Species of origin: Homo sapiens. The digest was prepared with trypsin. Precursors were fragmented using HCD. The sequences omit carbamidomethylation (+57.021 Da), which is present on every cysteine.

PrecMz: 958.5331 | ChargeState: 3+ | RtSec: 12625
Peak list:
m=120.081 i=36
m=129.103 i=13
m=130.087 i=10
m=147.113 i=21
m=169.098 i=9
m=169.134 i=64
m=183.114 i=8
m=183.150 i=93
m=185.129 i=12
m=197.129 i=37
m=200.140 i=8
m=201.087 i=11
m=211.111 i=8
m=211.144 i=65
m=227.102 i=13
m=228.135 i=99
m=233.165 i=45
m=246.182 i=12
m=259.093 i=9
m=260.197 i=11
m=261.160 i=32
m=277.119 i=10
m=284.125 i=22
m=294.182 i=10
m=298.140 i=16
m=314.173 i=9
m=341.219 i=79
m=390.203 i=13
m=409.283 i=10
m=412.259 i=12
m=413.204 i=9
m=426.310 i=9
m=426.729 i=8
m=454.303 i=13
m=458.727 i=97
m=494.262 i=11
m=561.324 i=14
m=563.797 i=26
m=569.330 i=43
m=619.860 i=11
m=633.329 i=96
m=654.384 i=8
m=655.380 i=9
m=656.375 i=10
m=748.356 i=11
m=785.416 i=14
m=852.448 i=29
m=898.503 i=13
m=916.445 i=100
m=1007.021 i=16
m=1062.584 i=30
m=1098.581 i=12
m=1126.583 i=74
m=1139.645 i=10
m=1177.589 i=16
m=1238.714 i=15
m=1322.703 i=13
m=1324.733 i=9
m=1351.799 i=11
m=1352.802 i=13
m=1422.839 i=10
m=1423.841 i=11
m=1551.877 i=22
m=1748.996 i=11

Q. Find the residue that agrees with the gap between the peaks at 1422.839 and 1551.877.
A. Gap 129.038: glutamate (E), residue mass 129.043.

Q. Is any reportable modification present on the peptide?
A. Modified: yes (oxidation on M23).

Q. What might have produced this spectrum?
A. LNLIAELESRVLAEPVPLPADPM[Oxidation]ELK, probability 0.99

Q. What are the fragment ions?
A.
y1-H2O	129.10
y1-NH3	130.09
y1	147.11
int PA	169.10
int PV-CO	169.13
int PL-CO	183.15
int IA	185.13
int PV	197.13
a2	200.14
int AE	201.09
int PL	211.14
int EP	227.10
b2	228.14
y2	260.20
int PAD	284.13
int PVP	294.18
int AEP	298.14
int IAE	314.17
b3	341.22
int NLIA	412.26
a4	426.31
y8-CH4SO++	426.73
b4	454.30
y8++	458.73
int PLPAD	494.26
b10-H2O++	561.32
y10++	563.80
y5-CH4SO	569.33
b11++	619.86
y5	633.33
b6	654.38
y6	748.36
y8-CH4SO	852.45
y8	916.45
y10-CH4SO	1062.58
y10	1126.58
b10	1139.65
b11	1238.71
y12	1322.70
b12	1351.80
b12 13C	1352.80
b13	1422.84
b13 13C	1423.84
b14	1551.88